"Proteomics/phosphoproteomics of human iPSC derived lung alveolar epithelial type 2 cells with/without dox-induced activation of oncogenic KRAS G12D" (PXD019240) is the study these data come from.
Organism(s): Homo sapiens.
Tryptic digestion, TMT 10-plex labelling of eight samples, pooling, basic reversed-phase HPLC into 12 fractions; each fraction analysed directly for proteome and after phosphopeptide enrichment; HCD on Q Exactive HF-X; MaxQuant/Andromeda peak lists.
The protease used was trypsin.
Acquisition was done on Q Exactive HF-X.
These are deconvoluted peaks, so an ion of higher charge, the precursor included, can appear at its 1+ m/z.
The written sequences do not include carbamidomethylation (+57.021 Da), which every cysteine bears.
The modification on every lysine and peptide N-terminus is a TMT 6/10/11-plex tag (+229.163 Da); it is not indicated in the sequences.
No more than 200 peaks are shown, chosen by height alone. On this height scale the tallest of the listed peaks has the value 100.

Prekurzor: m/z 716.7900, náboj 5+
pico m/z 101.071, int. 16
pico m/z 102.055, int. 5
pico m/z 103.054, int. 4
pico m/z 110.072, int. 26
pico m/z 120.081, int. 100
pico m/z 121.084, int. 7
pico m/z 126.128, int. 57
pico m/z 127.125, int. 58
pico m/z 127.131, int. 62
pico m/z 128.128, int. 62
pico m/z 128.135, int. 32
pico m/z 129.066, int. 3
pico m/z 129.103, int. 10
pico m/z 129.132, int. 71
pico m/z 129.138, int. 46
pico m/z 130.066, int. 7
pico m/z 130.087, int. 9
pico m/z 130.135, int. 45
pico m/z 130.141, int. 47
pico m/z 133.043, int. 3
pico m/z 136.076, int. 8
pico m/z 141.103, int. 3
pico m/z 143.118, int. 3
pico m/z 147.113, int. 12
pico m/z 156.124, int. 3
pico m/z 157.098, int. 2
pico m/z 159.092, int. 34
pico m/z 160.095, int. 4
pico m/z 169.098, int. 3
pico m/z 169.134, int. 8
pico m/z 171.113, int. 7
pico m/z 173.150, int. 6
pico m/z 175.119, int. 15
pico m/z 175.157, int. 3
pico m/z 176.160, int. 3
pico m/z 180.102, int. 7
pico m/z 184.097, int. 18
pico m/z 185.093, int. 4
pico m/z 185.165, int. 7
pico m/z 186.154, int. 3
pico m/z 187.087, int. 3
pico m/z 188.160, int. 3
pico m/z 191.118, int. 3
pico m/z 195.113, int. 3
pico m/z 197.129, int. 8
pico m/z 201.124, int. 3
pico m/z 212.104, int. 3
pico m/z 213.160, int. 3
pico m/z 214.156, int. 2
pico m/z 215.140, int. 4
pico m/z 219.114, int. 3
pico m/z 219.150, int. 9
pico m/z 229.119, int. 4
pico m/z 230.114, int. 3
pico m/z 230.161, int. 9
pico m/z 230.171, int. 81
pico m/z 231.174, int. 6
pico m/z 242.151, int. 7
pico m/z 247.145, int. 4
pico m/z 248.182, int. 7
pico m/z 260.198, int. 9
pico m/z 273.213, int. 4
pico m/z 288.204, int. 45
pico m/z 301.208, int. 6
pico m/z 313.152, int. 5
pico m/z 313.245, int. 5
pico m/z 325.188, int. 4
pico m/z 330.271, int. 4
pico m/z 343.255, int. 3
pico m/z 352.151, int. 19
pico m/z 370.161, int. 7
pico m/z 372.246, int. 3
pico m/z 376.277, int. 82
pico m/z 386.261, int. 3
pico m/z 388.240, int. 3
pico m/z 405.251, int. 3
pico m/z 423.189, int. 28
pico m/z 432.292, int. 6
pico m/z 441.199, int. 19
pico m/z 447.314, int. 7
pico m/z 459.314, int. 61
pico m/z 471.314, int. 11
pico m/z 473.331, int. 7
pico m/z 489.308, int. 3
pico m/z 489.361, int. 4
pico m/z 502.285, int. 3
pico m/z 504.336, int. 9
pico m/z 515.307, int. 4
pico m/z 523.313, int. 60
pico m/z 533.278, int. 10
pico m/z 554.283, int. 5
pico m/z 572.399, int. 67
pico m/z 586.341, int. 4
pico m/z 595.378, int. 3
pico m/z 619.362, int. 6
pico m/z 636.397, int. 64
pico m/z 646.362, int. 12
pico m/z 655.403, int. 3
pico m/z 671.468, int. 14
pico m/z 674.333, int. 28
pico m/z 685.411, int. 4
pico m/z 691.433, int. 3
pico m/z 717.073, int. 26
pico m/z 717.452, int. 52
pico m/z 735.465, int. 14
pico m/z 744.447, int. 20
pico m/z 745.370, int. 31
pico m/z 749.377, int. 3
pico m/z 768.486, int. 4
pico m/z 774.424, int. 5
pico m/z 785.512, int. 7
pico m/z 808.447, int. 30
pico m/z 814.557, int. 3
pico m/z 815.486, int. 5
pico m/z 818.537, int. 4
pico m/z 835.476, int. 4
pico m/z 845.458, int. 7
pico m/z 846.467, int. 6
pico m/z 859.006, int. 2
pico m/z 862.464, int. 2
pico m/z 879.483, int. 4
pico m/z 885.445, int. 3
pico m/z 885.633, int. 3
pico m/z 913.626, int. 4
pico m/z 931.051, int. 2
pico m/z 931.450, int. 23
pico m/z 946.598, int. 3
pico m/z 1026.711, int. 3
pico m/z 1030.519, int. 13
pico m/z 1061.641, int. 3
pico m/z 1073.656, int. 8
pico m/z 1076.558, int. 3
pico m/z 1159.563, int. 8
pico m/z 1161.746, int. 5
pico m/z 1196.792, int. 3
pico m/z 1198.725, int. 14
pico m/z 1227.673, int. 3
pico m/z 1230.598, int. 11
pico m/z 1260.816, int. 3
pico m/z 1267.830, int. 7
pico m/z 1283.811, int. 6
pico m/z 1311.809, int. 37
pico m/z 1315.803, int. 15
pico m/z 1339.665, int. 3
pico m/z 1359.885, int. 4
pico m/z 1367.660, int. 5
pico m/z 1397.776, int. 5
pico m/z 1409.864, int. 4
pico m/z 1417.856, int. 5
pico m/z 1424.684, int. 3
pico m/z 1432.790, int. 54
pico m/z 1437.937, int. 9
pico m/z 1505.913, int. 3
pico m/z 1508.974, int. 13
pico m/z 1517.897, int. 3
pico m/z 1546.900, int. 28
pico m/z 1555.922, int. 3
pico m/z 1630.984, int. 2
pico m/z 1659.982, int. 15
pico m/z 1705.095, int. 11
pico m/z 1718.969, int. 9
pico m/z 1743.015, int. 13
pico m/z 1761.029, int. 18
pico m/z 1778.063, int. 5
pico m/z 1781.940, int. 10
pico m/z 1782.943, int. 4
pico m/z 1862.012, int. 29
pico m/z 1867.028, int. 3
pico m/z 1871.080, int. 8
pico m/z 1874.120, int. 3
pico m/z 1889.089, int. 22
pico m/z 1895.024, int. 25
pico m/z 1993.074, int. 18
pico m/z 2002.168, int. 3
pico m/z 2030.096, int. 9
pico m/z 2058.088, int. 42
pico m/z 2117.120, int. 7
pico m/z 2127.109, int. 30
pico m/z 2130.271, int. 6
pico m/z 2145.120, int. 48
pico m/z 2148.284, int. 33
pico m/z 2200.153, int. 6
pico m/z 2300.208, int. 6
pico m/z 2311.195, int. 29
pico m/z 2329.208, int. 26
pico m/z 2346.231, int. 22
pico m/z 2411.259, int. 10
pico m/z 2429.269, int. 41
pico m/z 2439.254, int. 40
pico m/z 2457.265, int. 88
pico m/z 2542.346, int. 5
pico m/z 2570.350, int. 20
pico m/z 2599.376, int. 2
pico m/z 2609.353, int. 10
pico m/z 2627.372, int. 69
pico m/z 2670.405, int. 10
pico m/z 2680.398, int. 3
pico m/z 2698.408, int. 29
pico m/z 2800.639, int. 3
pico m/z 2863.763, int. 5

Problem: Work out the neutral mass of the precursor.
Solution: 3578.914 Da; that is (m/z − 1.00728) times 5.

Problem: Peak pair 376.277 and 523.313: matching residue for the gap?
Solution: The gap amounts to 147.036; the matching residue is methionine (M) with oxidation at residue mass 147.035.

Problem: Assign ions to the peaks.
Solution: 376.277: y1 +K, 523.313: y2 +M[Oxidation], 636.397: y3 +L, 735.465: y4 +V, 301.208: b1 +A, 388.240: b2 +S, 502.285: b3 +N, 674.333: b5 +GD, 745.370: b6 +A, 931.450: b7 +W, 1030.519: b8 +V, 1159.563: b9 +E, 1230.598: b10 +A, 1367.660: b11 +H, 1424.684: b12 +G, 1781.940: b13 +K, 1895.024: b14 +L, 2058.088: b15 +Y, 2145.120: b16 +S, 2329.208: b18 +PS, 2457.265: b19 +Q, 2570.350: b20 +I, 2627.372: b21 +G, 2698.408: b22 +A, 459.314: y2-CH4SO, 572.399: y3-CH4SO, 671.468: y4-CH4SO, 717.452: y4-H2O, 818.537: y5-CH4SO, 946.598: y7-CH4SO, 2127.109: b16-H2O, 2311.195: b18-H2O, 2439.254: b19-H2O, 2609.353: b21-H2O, 2680.398: b22-H2O, 273.213: a1, 1339.665: a11, 1867.028: a14, 2030.096: a15, 2117.120: a16, 2429.269: a19, 2542.346: a20, 2599.376: a21, 2670.405: a22, 129.066: int. GA, 143.118: int. IG-CO, 157.098: int. SP-CO, 171.113: int. IG, 185.093: int. SP, 185.165: int. VL-CO, 191.118: int. AF-CO, 201.124: int. VE-CO, 213.160: int. VL, 214.156: int. QI-CO, 219.114: int. AF, 219.150: int. FV-CO, 229.119: int. VE, 242.151: int. QI, 247.145: int. FV, 313.152: int. PSQ, 691.433: int. GKLY, 101.071: Q immonium, 102.055: E immonium, 110.072: H immonium, 120.081: F immonium, 136.076: Y immonium, 159.092: W immonium, 230.171: intact tag, 126.128: reporter ion, 127.125: reporter ion, 127.131: reporter ion, 128.128: reporter ion, 128.135: reporter ion, 129.132: reporter ion, 129.138: reporter ion, 130.135: reporter ion, 130.141: reporter ion, 121.084: F immonium 13C, 160.095: W immonium 13C, 231.174: intact tag 13C, 1782.943: b13 13C

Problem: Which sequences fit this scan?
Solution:
- ASNGDAWVEAHGKLYSPSQIGAFVLM[Oxidation]K | confident, 99%